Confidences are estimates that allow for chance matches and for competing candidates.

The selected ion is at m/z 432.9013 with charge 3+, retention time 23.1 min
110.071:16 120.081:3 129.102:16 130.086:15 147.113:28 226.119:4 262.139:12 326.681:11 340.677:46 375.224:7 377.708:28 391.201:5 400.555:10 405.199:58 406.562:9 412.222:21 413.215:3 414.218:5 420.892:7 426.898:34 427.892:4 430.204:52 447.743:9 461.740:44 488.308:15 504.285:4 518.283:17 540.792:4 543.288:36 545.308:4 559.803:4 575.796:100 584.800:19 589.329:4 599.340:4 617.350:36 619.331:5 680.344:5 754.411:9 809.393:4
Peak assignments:
ion	m/z
y1 +K	147.113
y2 +D	262.139
y3 +I	375.224
y4 +I	488.308
y5 +E	617.350
y6 +H	754.411
y6 2+	377.708
b4	430.204
b5 +L	543.288
b6 +H	680.344
b6 2+	340.677
b7 +E	809.393
b7 2+	405.199
b8 2+ +I	461.740
b9 2+ +I	518.283
b10 2+ +D	575.796
y1-H2O	129.102
y1-NH3	130.086
y5-H2O	599.340
p-H2O 3+	426.898
H immonium	110.071
Hits:
1) RGSELHEIIDK (confidence 99%)
PTMs: none
Chemical formula: C55H93N17O19
Calculated mass: 1295.6834 Da
Error: -1.0 ppm
Share of listed intensity explained: 81%
Bond coverage: 7 of 10
Measured neutral mass: 1295.682 Da
Order not fixed by the main ion series: R1-E4

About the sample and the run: Sample details: run type: standard. Fragmentation technique: HCD. Origin: chemical peptide synthesis.